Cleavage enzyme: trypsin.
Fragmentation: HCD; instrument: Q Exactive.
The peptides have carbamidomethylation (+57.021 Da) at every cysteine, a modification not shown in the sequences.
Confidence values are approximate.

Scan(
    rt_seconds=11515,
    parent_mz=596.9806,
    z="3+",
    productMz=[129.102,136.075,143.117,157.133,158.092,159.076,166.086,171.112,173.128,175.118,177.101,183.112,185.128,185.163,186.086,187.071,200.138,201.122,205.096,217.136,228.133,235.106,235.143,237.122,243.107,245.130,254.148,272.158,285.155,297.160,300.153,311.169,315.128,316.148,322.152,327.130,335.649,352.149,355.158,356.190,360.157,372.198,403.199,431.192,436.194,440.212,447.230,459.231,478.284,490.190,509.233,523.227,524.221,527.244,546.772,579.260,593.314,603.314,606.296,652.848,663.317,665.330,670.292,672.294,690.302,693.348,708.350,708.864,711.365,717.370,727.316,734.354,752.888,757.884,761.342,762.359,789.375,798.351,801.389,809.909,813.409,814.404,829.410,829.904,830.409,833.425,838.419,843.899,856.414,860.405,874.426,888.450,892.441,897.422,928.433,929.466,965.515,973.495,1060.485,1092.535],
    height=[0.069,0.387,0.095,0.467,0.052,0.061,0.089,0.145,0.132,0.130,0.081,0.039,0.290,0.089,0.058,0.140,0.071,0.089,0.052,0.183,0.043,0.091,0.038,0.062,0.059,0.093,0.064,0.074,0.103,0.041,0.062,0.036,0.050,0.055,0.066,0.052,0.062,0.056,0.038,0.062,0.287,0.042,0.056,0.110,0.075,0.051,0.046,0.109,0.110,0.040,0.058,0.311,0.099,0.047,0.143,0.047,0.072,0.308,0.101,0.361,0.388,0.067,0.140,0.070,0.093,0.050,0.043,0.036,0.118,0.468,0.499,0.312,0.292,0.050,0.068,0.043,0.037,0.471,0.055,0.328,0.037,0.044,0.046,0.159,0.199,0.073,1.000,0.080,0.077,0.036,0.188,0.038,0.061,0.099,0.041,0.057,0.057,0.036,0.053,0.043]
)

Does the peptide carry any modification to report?
Nope.

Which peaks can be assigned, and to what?
175.12: y1+; 478.28: y3+; 593.31: y4+; 297.16: y4++; 1092.54: y9+; 546.77: y9++; 603.31: y10++; 652.85: y11++; 717.37: y12++; 752.89: y13++; 809.91: y14++; 838.42: y15++; 171.11: b2+; 285.16: b3+; 356.19: b4+; 158.09: y1-NH3+; 801.39: y14-NH3++; 829.41: y15-H2O++; 829.90: y15-NH3++; 143.12: a2+; 243.11: internal GNA; 300.15: internal AEV; 315.13: internal NAE; 830.41: y15-NH3++ 13C

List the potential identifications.
IGNAEVIAELADDRFR [almost certain]
Another precursor seems to contribute: ALSIDAGTYVAGFSNM[Oxidation]R, charge 3, m/z 596.96; its peaks: 185.13: b2+; 272.16: b3+; 322.15: y2+; 436.19: y3+; 523.23: y4+; 670.29: y5+; 727.32: y6+; 798.35: y7+; 892.44: b9+; 897.42: y8+; 1060.49: y9+